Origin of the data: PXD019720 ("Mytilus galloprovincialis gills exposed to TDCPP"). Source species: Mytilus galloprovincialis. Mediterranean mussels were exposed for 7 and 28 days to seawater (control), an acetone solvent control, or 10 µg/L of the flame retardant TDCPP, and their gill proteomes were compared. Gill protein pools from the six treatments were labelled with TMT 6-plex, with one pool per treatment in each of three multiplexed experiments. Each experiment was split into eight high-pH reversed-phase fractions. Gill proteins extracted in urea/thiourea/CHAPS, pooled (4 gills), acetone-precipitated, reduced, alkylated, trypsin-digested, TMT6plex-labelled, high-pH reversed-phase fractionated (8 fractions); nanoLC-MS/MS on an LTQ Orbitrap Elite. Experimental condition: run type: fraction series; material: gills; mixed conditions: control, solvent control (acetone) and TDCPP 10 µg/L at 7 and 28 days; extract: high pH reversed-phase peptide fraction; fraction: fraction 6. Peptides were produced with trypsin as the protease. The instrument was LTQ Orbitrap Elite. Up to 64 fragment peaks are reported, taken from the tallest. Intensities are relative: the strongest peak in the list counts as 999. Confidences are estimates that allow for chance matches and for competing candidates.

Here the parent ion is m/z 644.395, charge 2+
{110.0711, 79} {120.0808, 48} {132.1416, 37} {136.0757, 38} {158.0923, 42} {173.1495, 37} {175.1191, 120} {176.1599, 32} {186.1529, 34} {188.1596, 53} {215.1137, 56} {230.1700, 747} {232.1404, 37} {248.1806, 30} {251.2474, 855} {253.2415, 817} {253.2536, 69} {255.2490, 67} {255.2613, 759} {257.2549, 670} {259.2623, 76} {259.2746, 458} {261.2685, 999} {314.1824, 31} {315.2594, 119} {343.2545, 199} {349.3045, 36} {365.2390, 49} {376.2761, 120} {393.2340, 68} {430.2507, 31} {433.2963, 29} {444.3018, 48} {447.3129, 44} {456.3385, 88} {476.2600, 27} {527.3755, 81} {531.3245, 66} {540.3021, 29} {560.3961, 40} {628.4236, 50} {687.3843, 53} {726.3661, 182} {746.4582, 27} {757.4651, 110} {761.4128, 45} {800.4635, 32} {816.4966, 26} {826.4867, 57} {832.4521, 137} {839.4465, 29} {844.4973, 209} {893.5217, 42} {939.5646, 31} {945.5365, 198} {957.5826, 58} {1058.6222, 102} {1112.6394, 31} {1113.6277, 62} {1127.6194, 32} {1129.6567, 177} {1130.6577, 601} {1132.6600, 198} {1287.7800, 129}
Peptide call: [TMT6plex]-LIATESLVGR
Confidence: high, 99%
Modifications: a TMT 6/10/11-plex tag on the N-terminus; Cleavages seen: 9 of 9; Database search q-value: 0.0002; Protein match: Signal transducer and activator of transcription 5B (MGAL_10B093427, A0A8B6GJB8); Protein positions: 301-310; Organism: Mytilus galloprovincialis; Precursor neutral mass: 1286.775 Da
Peak assignments: [(175.1191, "y1 +R"), (232.1404, "y2 +G"), (531.3245, "y5 +SLV"), (761.4128, "y7 +TE"), (832.4521, "y8 +A"), (945.5365, "y9 +I"), (343.2545, "b1 +[TMT6plex]-L"), (456.3385, "b2 +I"), (527.3755, "b3 +A"), (628.4236, "b4 +T"), (757.4651, "b5 +E"), (844.4973, "b6 +S"), (957.5826, "b7 +L"), (158.0923, "y1-NH3"), (215.1137, "y2-NH3"), (314.1824, "y3-NH3"), (826.4867, "b6-H2O"), (939.5646, "b7-H2O"), (315.2594, "a1"), (1287.7800, "precursor"), (230.1700, "whole tag")]